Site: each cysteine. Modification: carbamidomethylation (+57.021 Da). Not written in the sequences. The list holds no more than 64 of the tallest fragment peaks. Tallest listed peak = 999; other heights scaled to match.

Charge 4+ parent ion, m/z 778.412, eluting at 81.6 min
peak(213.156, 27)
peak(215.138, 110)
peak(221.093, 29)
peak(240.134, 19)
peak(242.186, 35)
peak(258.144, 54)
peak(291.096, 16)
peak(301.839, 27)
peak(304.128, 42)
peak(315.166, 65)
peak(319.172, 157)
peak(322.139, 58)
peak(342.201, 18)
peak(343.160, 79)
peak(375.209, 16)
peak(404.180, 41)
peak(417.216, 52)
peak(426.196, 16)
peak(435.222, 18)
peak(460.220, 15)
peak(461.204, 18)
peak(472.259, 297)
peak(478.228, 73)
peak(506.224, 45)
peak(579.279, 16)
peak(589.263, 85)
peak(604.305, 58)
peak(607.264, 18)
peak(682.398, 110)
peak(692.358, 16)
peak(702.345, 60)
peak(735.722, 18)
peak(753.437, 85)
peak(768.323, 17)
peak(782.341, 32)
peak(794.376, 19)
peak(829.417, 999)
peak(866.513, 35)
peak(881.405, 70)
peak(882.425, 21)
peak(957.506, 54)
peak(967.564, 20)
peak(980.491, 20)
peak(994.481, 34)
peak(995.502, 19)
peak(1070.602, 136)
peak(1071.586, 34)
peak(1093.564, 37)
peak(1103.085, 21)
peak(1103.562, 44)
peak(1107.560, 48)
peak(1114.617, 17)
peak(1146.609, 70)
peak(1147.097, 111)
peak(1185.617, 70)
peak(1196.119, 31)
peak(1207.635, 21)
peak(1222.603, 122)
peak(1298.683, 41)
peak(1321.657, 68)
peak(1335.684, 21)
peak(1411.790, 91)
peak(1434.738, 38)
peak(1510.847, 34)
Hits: {"N[Deamidated]GLGYTIVSGGTDNHLVLIDLKPQGIDGSR": "very likely"}
Modified residues: deamidation on N1; Formula: C135H220N38O46; Calculated monoisotopic mass: 3109.6044 Da; Bond coverage: 15 of 29; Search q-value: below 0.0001; Protein match: Serine hydroxymethyltransferase (SMACR_07643, A0A8S8ZYD5); Taxon: Sordaria macrospora; Measured neutral mass: 3109.619 Da; Order taken from the database: N1-G4, G10-L16, P23-Q24, G25-D27, G28-R30
Peaks accounted for: 215.138 = int. TI; 221.093 = int. GY; 242.186 = int. LK; 258.144 = a3; 304.128 = int. GYT-H2O; 315.166 = a4; 319.172 = y3; 322.139 = int. GYT; 342.201 = int. LID; 343.160 = b4; 435.222 = int. LGYT; 478.228 = a5; 506.224 = b5; 579.279 = a6; 589.263 = b6-H2O; 604.305 = y6; 607.264 = b6; 702.345 = b7-H2O; 735.722 = y21+++; 829.417 = y8; 957.506 = y9; 1070.602 = y10; 1103.085 = y21++; 1146.609 = y22++; 1185.617 = y11; 1196.119 = y23++; 1298.683 = y12; 1411.790 = y13; 1510.847 = y14

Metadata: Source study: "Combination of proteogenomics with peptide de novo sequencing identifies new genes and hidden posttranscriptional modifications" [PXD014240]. Organism of origin: Sordaria macrospora. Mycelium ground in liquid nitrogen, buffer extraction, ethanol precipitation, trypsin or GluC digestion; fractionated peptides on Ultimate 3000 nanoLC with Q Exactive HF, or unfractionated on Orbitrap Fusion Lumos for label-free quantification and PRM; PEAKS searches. Sample details: strain: R19027 (wild type); genotype: wild type; genome: PRJNA391581; material: mycelium; time: 7 days; medium: BMM liquid medium; method: trypsin digestion, pH 8. Cleaved with trypsin.